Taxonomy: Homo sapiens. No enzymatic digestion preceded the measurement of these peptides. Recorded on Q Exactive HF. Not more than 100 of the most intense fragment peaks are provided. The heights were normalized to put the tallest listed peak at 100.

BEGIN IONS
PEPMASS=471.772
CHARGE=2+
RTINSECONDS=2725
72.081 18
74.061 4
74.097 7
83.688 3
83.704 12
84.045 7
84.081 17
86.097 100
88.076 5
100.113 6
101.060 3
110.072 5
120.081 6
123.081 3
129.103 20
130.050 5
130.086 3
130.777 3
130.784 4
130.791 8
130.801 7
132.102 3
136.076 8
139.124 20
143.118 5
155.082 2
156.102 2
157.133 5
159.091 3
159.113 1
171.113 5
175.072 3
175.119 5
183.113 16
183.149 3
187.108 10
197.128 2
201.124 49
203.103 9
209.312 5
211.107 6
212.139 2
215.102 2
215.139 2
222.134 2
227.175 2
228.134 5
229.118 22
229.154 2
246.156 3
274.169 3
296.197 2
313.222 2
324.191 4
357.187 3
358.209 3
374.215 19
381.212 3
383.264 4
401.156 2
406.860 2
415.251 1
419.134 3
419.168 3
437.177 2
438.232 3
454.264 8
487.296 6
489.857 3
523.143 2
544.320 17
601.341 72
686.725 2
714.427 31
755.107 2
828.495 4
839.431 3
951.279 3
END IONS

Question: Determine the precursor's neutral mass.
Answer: The expression (m/z − 1.00728) × 2 evaluates to 941.529 Da.

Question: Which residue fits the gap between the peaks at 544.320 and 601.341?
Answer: The separation is 57.021, consistent with glycine (G) at residue mass 57.021.

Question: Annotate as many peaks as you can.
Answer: 86.097 [imm. L/I], 601.341 [y7], 201.124 [a2], 714.427 [y8], 229.118 [b2], 374.215 [y4], 72.081 [imm. V], 544.320 [y6], 84.045 [imm. E-H2O], 487.296 [y5], 211.107 [b2-H2O], 175.119 [y1], 143.118 [internal IG-CO], 228.134 [internal IGG], 171.113 [internal IG], 324.191 [b3-H2O], 438.232 [b5-H2O], 246.156 [y2], 381.212 [b4-H2O], 357.187 [y4-NH3]

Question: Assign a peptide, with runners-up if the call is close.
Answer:
* EVIGGLGAAR (prob. 99%)